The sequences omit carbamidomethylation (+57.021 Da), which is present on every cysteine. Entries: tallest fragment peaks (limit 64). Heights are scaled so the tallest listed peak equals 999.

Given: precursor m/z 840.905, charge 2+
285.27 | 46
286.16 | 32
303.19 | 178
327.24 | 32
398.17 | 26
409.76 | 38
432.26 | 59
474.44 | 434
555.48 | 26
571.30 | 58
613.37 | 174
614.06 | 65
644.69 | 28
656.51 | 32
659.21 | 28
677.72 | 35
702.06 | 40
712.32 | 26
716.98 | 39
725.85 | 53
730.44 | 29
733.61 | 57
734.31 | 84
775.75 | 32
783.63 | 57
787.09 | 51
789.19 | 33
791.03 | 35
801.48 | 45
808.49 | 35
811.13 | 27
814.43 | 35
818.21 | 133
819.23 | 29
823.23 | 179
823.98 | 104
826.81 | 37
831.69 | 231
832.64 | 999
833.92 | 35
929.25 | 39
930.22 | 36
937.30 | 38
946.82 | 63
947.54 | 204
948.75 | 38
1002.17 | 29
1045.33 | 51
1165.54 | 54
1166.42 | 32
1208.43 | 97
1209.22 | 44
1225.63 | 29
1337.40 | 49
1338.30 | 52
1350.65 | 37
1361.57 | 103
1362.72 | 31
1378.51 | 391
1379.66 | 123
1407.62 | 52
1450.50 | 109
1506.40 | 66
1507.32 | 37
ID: NVLEYDEVMREQR
Assignment confidence: 0.99
PTMs: none | Matched intensity: 48% | Backbone bonds with an ion: 6 of 12 | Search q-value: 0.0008 | Protein: Protein translocase subunit SecA (secA, A0A2T5IMH3) | Position in protein: 598-610 | Measured neutral mass: 1679.795 Da
Annotated peaks: [(285.27, "y2-H2O"), (303.19, "y2"), (327.24, "b3"), (409.76, "y6++"), (432.26, "y3"), (474.44, "y7++"), (571.30, "y4-NH3"), (613.37, "y9++"), (734.31, "b6"), (801.48, "y6-NH3"), (818.21, "y6"), (819.23, "y6 M+1"), (831.69, "precursor-H2O++"), (947.54, "y7"), (1208.43, "y9-NH3"), (1225.63, "y9"), (1350.65, "a11"), (1361.57, "b11-NH3"), (1362.72, "b11-NH3 M+1"), (1378.51, "b11"), (1379.66, "b11 M+1"), (1450.50, "y11-NH3")]

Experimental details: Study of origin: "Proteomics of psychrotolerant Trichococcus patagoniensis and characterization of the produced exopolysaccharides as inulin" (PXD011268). The material is from Trichococcus patagoniensis. Experimental condition: strain: DSM 18806T; material: cells; treatment: growth at 30 °C; extract: French press lysate, in-gel tryptic digest; fraction: gel slice a. The protein sample was treated with trypsin for digestion. The spectra come from LTQ Orbitrap, and fragmentation was by CID. Fragments were measured at unit resolution, so match them within 0.5 m/z.